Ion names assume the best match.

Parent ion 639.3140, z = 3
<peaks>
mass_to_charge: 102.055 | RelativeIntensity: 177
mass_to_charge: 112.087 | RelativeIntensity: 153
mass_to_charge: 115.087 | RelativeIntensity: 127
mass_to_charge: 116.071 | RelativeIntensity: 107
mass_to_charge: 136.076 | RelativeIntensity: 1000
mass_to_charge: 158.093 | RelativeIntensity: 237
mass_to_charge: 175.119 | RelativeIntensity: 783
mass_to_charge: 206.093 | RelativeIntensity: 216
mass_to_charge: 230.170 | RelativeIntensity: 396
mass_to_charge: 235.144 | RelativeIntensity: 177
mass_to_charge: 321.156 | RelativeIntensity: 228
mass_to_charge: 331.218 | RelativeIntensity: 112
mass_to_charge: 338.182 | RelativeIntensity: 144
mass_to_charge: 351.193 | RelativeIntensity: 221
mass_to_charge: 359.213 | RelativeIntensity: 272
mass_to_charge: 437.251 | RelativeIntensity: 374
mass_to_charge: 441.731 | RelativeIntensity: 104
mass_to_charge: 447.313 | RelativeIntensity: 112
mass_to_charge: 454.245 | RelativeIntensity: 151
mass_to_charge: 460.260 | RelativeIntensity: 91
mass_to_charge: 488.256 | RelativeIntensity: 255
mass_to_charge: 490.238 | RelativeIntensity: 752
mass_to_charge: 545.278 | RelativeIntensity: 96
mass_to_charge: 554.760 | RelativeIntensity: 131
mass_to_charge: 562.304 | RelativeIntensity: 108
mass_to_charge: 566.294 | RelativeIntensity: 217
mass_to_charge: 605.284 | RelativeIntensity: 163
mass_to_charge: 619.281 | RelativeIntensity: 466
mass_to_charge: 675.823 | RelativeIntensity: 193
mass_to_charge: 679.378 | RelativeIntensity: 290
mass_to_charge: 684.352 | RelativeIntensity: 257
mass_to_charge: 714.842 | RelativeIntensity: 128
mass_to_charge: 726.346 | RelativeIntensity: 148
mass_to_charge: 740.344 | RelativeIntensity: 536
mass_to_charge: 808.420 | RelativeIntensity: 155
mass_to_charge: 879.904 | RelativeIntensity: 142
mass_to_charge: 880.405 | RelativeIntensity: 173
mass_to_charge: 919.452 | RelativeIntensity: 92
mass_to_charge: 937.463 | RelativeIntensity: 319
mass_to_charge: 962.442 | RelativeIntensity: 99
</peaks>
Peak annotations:
- 175.12: y(1)
- 338.18: y(2)
- 437.25: y(3)
- 566.29: y(4)
- 679.38: y(5)
- 808.42: y(6)
- 937.46: y(7)
- 714.84: y(11)^2
- 359.21: b(1)
- 488.26: b(2)
- 545.28: b(3)
- 351.19: b(4)^2
- 490.24: b(6)^2
- 554.76: b(7)^2
- 619.28: b(8)^2
- 675.82: b(9)^2
- 740.34: b(10)^2
- 158.09: y(1)-17
- 321.16: y(2)-17
- 919.45: y(7)-18
- 684.35: b(4)-17
- 962.44: b(6)-17
- 331.22: a(1)
- 460.26: a(2)
- 102.06: imm E
- 112.09: imm R-17
- 136.08: imm Y
- 230.17: whole tag
Call: (tmt)-EEGRYDEEIEVYR [99%]
Mods: a TMT 6/10/11-plex tag on the N-terminus
Formula: C80[13C]4H127N20[15N]O30
Explained intensity: 83%
Bonds covered: 11 of 12
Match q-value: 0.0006
Protein match: Transmembrane protein 201 (Tmem201, A2A8U2)
Residues: 142-154
Taxon: Mus musculus

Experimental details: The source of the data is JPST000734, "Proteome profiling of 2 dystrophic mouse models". In terms of species, the sample is from Mus musculus. Proteolysis: trypsin. Acquisition details: instrument Q Exactive, fragmentation HCD.